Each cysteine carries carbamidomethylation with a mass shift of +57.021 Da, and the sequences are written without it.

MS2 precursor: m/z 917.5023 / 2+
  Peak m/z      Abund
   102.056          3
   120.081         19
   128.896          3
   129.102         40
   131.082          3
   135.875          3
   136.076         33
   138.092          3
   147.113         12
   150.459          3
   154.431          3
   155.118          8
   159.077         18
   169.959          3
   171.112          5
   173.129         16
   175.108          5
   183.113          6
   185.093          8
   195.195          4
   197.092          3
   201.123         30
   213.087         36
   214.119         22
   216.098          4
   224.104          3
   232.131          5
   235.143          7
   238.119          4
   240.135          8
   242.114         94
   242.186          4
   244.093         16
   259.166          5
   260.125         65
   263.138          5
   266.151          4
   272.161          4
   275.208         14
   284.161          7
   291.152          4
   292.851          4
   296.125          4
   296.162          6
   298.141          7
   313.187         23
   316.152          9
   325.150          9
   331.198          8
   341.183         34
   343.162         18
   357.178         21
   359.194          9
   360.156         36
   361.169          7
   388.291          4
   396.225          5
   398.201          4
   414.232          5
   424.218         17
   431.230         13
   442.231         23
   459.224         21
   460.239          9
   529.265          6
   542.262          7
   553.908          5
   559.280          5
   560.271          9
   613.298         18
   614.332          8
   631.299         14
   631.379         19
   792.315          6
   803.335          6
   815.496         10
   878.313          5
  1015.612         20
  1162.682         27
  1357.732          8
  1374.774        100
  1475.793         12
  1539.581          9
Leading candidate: TGTVTPDFVTAINELKK
Reliability: 0.99
Mods: none | Formula: C82H136N20O27 | Monoisotopic mass: 1832.9884 Da | Matched intensity: 68% | Cleavages seen: 11 of 16 | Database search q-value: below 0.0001 | From protein: Large ribosomal subunit protein uL1 (rplA, A0A0B7GTZ5) | Location: 138-154 | Observed mass: 1832.990 Da | Order not fixed by the main ion series: T1-G2, P6-D7, V9-T10, A11-I12, N13-E14
Explained peaks:
mz,ion
147.113,y1 +K
275.208,y2 +K
388.291,y3 +L
631.379,y5 +NE
815.496,y7 +AI
1015.612,y9 +VT
1162.682,y10 +F
1374.774,y12 +PD
1475.793,y13 +T
159.077,b2 +TG
260.125,b3 +T
359.194,b4 +V
460.239,b5 +T
129.102,y1-H2O
1357.732,y12-NH3
242.114,b3-H2O
341.183,b4-H2O
442.231,b5-H2O
131.082,a2
232.131,a3
331.198,a4
173.129,int. TV-CO
183.113,int. TV-H2O
185.093,int. PD-CO
201.123,int. TV
213.087,int. PD
216.098,int. NE-CO
242.186,int. LK
244.093,int. NE
272.161,int. VTA
357.178,int. INE
360.156,int. PDF
459.224,int. PDFV
560.271,int. PDFVT
102.056,Imm-E
120.081,Imm-F

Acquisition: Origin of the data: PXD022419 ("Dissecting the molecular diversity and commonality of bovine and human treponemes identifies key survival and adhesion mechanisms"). enzyme=trypsin. Run on Q Exactive.